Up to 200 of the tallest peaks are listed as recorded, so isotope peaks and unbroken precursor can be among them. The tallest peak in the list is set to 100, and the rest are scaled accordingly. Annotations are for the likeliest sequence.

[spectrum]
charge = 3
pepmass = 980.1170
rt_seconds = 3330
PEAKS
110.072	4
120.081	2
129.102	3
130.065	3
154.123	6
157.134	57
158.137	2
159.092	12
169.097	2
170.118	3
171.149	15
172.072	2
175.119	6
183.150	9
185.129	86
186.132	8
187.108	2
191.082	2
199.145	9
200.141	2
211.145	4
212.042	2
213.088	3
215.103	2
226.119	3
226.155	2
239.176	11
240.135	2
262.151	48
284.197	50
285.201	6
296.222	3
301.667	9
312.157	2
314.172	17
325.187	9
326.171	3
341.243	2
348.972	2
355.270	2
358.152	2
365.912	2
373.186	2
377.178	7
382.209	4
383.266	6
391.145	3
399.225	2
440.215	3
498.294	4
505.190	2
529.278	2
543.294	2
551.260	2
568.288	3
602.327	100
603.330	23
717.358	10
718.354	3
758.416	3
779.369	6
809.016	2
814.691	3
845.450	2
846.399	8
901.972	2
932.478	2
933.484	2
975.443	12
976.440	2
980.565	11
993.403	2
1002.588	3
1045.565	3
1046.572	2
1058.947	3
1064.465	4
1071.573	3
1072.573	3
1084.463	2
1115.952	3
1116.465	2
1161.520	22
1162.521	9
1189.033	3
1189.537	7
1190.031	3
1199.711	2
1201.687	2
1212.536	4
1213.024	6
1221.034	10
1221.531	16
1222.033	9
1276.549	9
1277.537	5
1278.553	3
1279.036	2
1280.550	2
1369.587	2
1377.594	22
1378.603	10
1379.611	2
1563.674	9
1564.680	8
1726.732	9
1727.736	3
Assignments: 175.12 -> y1, 262.15 -> y2, 377.18 -> y3, 602.33 -> y5, 301.67 -> y5²⁺, 717.36 -> y6, 846.40 -> y7, 975.44 -> y8, 1161.52 -> y9, 1276.55 -> y10, 1377.59 -> y11, 1563.67 -> y12, 1726.73 -> y13, 1058.95 -> y16²⁺, 1221.03 -> y19²⁺, 185.13 -> b2, 284.20 -> b3, 383.27 -> b4, 498.29 -> b5, 1189.03 -> y19-CH4SO²⁺, 157.13 -> a2, 355.27 -> a4, 171.15 -> int. VV-CO, 172.07 -> int. NG, 183.15 -> int. PL-CO, 187.11 -> int. VD-CO, 199.15 -> int. VV, 211.15 -> int. PL, 213.09 -> int. DP, 215.10 -> int. VD, 226.16 -> int. PK, 312.16 -> int. VDP, 314.17 -> int. VVD, 325.19 -> int. PLN, 326.17 -> int. DPL, 358.15 -> int. NGW, 382.21 -> int. PLNG, 391.15 -> int. GWM[Oxidation], 440.22 -> int. DPLN, 505.19 -> int. NGWM[Oxidation], 568.29 -> int. PLNGW, 159.09 -> Imm-W, 158.14 -> a2 13C, 186.13 -> b2 13C, 285.20 -> b3 13C, 603.33 -> y5 13C, 976.44 -> y8 13C, 1162.52 -> y9 13C, 1189.54 -> y19-CH4SO²⁺ 13C, 1190.03 -> y19-CH4SO²⁺ 13C2, 1221.53 -> y19²⁺ 13C, 1222.03 -> y19²⁺ 13C2, 1378.60 -> y11 13C, 1379.61 -> y11 13C2, 1564.68 -> y12 13C, 1727.74 -> y13 13C
Leading candidate: AIVVDPLNGWM[Oxidation]YWTDWEEDPKDSR
Chance of being right: 0.99
Theoretical neutral mass: 2937.3280 Da
Share of listed intensity explained: 82%
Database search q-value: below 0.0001
Measured neutral mass: 2937.329 Da
Order taken from the database: A1-I2, P6-N8, G9-M11, P20-K21

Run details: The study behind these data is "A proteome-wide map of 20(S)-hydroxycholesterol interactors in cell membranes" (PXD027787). Taxonomy: Mus musculus. Enzymatic digestion was performed using trypsin. Fragmentation: HCD.